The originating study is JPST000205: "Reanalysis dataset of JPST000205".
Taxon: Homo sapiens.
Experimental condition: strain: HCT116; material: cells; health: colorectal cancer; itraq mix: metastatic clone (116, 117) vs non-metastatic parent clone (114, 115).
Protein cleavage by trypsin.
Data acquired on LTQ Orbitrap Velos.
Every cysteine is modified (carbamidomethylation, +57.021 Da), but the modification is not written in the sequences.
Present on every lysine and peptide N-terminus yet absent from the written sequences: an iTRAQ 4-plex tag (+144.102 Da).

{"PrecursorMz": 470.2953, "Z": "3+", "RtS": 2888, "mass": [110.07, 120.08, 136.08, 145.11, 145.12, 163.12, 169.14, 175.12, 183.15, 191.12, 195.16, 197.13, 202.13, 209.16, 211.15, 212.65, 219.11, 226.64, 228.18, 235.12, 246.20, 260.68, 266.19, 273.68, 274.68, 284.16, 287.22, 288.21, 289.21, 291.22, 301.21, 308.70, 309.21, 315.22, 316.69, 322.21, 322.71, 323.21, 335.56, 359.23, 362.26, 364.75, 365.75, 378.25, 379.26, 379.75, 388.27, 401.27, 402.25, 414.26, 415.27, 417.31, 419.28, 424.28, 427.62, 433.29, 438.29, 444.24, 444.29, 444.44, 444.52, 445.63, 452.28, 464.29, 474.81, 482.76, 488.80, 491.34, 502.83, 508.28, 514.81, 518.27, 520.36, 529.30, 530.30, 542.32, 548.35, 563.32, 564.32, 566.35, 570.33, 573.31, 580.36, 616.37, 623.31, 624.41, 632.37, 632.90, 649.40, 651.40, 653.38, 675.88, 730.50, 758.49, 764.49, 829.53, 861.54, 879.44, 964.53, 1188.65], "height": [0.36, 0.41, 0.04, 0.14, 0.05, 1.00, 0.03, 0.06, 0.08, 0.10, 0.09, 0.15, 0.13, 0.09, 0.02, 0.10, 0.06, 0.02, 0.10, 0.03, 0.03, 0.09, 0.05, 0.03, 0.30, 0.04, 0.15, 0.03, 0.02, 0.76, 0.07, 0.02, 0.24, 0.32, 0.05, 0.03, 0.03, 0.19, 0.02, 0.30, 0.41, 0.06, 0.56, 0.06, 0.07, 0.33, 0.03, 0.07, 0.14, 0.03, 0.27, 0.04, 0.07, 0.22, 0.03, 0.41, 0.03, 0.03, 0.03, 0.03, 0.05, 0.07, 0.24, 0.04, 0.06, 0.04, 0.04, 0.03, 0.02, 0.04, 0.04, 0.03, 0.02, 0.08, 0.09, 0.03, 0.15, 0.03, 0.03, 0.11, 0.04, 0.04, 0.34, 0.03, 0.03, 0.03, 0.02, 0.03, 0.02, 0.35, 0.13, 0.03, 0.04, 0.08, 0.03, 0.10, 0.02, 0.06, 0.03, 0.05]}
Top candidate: KMPIAFAAK
Certainty: near certain
Other candidates: none close
Mods: only the fixed ones
Chemical formula: C58[13C]9H113N14[15N]3O13S
Explained intensity: 39%
From protein: Nucleolus and neural progenitor protein (NEPRO, Q6NW34)
Residues: 241-249
Protein's organism: Homo sapiens
Order not fixed by the main ion series: none
Matched peaks:
120.08  F immonium
145.11  intact tag
209.16  b1^2
274.68  b2^2
291.22  y1
323.21  b3^2
362.26  y2
379.75  b4^2
415.27  b5^2
417.31  b1
433.29  y3
488.80  b6^2
520.36  a2
548.35  b2
580.36  y4
651.40  y5
730.50  a4
758.49  b4
829.53  b5
861.54  y7